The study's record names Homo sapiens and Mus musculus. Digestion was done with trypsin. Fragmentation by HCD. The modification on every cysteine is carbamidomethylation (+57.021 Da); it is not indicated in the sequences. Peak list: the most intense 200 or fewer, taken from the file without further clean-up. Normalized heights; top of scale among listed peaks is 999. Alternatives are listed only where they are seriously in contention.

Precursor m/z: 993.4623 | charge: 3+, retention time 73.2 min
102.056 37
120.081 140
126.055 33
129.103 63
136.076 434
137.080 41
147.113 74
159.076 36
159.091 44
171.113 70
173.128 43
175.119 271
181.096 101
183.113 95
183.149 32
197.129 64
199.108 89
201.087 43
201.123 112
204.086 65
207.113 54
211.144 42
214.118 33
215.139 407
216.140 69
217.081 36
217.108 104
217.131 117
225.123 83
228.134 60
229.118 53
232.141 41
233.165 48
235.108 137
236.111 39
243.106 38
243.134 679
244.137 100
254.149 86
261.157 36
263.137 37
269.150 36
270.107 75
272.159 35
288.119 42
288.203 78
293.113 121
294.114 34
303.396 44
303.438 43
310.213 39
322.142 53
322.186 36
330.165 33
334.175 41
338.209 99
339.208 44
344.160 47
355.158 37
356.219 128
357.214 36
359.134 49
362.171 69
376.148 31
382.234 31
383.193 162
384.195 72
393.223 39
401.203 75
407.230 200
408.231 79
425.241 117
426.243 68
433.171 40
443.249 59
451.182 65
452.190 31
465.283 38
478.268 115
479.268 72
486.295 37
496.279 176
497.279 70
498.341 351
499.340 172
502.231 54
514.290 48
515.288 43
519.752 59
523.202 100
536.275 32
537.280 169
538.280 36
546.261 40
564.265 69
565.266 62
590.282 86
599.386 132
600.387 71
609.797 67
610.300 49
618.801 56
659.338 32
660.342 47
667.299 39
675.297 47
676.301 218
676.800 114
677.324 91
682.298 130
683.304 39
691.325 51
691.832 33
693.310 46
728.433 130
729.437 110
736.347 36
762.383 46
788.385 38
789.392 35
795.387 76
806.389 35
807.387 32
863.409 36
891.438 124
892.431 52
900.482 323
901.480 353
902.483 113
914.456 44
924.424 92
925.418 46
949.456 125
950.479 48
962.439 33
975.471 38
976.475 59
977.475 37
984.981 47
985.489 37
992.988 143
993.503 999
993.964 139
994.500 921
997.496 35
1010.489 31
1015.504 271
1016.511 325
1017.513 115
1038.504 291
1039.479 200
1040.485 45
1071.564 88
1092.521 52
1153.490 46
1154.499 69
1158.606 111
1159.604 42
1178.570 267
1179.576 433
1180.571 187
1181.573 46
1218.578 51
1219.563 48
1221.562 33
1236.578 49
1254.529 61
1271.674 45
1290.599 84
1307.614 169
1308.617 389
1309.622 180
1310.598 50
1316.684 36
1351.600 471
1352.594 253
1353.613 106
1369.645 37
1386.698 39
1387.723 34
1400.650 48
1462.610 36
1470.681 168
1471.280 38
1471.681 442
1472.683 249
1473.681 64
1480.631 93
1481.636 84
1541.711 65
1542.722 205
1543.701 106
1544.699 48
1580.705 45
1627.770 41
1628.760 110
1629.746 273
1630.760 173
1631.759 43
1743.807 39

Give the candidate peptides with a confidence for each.
ALSHQPQEFPTYVEPTNDEICEAFR (confident, 99%)

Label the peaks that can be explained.
102.056 -> E immonium, 120.081 -> F immonium, 136.076 -> Y immonium, 137.080 -> Y immonium 13C, 175.119 -> y1+, 254.149 -> b3-H2O+, 272.159 -> b3+, 322.186 -> y2+, 344.160 -> int PTY-H2O, 362.171 -> int PTY, 393.223 -> y3+, 502.231 -> int PQEF, 519.752 -> b9++, 537.280 -> b5+, 538.280 -> b5+ 13C, 590.282 -> int PTYVE, 609.797 -> b11-H2O++, 610.300 -> b11-H2O++ 13C, 618.801 -> b11++, 667.299 -> y11-H2O++, 676.301 -> y11++, 676.800 -> y11++ 13C, 682.298 -> y5+, 683.304 -> y5+ 13C, 691.325 -> b12-H2O++, 691.832 -> b12-H2O++ 13C, 762.383 -> b7+, 795.387 -> y6+, 891.438 -> b8+, 924.424 -> y7+, 962.439 -> y16-NH3++, 1038.504 -> b9+, 1153.490 -> y9+, 1218.578 -> b11-H2O+, 1219.563 -> b11-NH3+, 1221.562 -> y20++, 1236.578 -> b11+, 1254.529 -> y10+, 1351.600 -> y11+, 1352.594 -> y11+ 13C, 1462.610 -> y12-H2O+, 1480.631 -> y12+, 1481.636 -> y12+ 13C, 1627.770 -> b14+